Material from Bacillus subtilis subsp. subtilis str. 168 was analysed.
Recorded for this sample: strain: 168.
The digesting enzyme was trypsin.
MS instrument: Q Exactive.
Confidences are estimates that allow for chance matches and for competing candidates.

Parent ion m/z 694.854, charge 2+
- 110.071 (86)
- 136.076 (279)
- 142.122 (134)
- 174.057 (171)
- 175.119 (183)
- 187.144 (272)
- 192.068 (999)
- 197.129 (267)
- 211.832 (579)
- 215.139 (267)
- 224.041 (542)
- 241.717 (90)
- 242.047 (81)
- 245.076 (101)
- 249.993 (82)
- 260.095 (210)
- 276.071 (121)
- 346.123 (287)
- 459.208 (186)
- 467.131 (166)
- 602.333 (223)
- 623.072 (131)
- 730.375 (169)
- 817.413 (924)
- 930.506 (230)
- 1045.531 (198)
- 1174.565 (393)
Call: ITEDISQNALER
Chance of being right: 99%
Mods: none | Chemical formula: C57H97N17O23 | Calculated monoisotopic mass: 1387.6943 Da | Explained intensity: 50% | Bond coverage: 7 of 11 | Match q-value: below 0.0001 | Protein: Holliday junction branch migration complex subunit RuvB (ruvB, O32055) | Neutral mass: 1387.693 Da | Stretches of unproven order: I1-T2, N8-E11
Assigned peaks:
- 110.071 (86) <unassigned>
- 136.076 (279) <unassigned>
- 142.122 (134) <unassigned>
- 174.057 (171) <unassigned>
- 175.119 (183) <y1>
- 187.144 (272) <a2>
- 192.068 (999) <unassigned>
- 197.129 (267) <b2-H2O>
- 211.832 (579) <unassigned>
- 215.139 (267) <b2>
- 224.041 (542) <unassigned>
- 241.717 (90) <unassigned>
- 242.047 (81) <unassigned>
- 245.076 (101) <internal-ED>
- 249.993 (82) <unassigned>
- 260.095 (210) <unassigned>
- 276.071 (121) <unassigned>
- 346.123 (287) <internal-TED>
- 459.208 (186) <b4>
- 467.131 (166) <unassigned>
- 602.333 (223) <y5>
- 623.072 (131) <unassigned>
- 730.375 (169) <y6>
- 817.413 (924) <y7>
- 930.506 (230) <y8>
- 1045.531 (198) <y9>
- 1174.565 (393) <y10>